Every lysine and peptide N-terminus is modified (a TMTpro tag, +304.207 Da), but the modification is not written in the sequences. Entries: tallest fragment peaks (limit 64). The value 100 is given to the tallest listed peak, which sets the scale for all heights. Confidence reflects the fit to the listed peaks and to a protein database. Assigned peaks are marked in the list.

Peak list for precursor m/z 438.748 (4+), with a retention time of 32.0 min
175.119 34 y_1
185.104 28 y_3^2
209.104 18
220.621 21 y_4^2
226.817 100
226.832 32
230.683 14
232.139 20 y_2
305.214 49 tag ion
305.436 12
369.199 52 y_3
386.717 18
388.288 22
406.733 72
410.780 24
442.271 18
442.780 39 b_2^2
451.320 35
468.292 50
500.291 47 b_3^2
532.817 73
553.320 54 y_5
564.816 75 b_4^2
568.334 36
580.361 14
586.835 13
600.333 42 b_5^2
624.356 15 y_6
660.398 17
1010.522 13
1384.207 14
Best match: M[Oxidation]KDEAIAHGR
Estimated confidence: 99%
Calculated mass: 1750.9645 Da
Matched intensity: 45%
Cleavages seen: 8 of 9
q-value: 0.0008
Protein: Large Ala/Glu-rich protein (Bd1169, Q6MNR9)
Position in protein: 259-268
Residues the ladder does not order: M1-K2

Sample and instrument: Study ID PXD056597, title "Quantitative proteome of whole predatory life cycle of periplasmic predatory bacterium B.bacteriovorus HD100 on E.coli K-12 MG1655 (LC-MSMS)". Organism: Bdellovibrio bacteriovorus HD100. Proteins were digested with trypsin. The data come from Orbitrap Fusion Lumos.